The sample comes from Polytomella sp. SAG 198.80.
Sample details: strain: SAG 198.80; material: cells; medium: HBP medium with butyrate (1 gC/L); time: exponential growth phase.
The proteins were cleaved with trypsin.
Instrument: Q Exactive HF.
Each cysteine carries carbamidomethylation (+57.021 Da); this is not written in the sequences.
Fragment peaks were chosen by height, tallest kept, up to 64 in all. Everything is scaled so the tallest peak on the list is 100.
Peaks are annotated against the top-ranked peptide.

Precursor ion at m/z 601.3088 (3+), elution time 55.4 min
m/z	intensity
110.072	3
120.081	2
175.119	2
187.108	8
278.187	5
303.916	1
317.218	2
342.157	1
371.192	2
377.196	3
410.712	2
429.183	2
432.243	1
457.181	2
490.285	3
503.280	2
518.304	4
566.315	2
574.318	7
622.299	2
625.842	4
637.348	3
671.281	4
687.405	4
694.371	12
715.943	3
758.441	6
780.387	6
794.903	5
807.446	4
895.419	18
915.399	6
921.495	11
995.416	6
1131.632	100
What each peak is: 110.072 imm. H | 120.081 imm. F | 175.119 y(1) | 187.108 a(2) | 342.157 GFH internal | 377.196 y(3) | 457.181 DGFH internal | 490.285 y(4) | 566.315 y(10)(2+) | 637.348 y(5) | 671.281 b(6) | 694.371 y(6) | 807.446 y(7) | 921.495 y(8) | 1131.632 y(10)
Candidates, best first:
- DVDGFHPLNLGFLAMR 0.99
Mods: none
Theoretical neutral mass: 1800.8981 Da
Bonds covered: 8 of 15
Measured neutral mass: 1800.905 Da